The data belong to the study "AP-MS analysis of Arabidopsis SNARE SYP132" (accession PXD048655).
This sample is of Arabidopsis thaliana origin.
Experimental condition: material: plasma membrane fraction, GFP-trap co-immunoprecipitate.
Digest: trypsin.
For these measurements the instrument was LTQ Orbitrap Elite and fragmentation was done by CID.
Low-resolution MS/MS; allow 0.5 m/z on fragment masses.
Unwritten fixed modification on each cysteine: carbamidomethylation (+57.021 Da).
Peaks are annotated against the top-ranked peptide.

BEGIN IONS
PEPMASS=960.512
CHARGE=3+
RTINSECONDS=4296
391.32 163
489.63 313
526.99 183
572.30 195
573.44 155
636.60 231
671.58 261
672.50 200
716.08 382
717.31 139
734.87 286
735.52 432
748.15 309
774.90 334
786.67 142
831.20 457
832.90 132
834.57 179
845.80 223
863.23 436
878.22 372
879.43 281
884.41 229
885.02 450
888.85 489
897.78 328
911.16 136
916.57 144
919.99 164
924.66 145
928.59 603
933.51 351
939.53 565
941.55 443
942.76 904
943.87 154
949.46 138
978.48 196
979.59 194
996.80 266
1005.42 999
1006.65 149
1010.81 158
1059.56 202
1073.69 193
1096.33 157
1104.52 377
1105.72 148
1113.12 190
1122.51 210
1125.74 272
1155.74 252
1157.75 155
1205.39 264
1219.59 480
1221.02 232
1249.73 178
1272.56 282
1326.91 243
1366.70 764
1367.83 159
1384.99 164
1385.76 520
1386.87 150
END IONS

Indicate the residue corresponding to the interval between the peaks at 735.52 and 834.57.
The residue mass of valine (V) is 99.07, which matches the gap of 99.05.

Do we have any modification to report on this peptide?
Yes, the peptide carries oxidation on M21.

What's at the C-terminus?
Arginine, R.

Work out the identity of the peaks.
y7	735.52
y8	834.57
y10	1005.42
y11	1104.52
y12	1219.59
y13	1366.70
y14(2+)	748.15
y16(2+)	878.22
y17(2+)	942.76
y22(2+)	1205.39
b10	1125.74
b11	1272.56
b12	1385.76
b14(2+)	831.20
b15(2+)	888.85
b19(3+)	716.08
b20(2+)	1122.51
b9-H2O	978.48
y11 13C	1105.72
y13 13C	1367.83
b12 13C	1386.87

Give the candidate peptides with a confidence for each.
LDLEANKIVEFIKFDVGNVVM(+15.99)VTGGR (prob. 0.99)

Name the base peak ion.
Ion y10 is the peak at m/z 1005.42: the last 10 residues (GNVVMVTGGR), charge 1+.

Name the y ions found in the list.
y7, y8, y10, y11, y12, y13, y14, y16, y17 and y22.

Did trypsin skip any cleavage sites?
The count is 2, after K7 and K13.